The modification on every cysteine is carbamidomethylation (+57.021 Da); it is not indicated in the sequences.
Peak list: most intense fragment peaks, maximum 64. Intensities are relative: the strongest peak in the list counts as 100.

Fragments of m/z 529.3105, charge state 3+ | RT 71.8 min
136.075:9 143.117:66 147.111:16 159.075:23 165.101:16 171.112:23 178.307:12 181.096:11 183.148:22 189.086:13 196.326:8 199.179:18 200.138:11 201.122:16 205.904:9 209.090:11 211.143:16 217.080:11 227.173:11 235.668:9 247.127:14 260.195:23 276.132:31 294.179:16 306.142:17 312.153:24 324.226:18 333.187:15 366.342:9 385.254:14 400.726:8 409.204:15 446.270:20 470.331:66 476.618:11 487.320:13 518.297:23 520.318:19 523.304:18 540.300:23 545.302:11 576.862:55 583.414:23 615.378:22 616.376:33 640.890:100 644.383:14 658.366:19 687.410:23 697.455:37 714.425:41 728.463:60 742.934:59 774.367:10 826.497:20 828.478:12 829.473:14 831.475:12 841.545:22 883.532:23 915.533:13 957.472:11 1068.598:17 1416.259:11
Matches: {"TGFQLRPVAGLLSAR": "confident"}
Elemental formula: C71H120N22O19
Monoisotopic mass: 1584.9100 Da
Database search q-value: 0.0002
Protein: Tyrosine 3-monooxygenase (TH, P07101)
Position in protein: 314-328
Organism: Homo sapiens
Residues the ladder does not order: G10-L11, S13-R15
Identified fragments: 333.187 -> y3; 446.270 -> y4; 616.376 -> y6; 687.410 -> y7; 883.532 -> y9; 520.318 -> y10^2; 576.862 -> y11^2; 640.890 -> y12^2; 714.425 -> y13^2; 476.618 -> y13^3; 742.934 -> y14^2; 159.075 -> b2; 306.142 -> b3; 400.726 -> b7^2; 523.304 -> precursor-18^3
Probable co-eluting peptide: DTILQLNLK, charge 2, m/z 529.32; its peaks: 147.111 -> y1; 217.080 -> b2; 260.195 -> y2; 487.320 -> y4; 615.378 -> y5; 728.463 -> y6; 841.545 -> y7

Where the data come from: Source species: Homo sapiens. Digested with trypsin. Fragmentation: HCD; instrument: Orbitrap Fusion Lumos.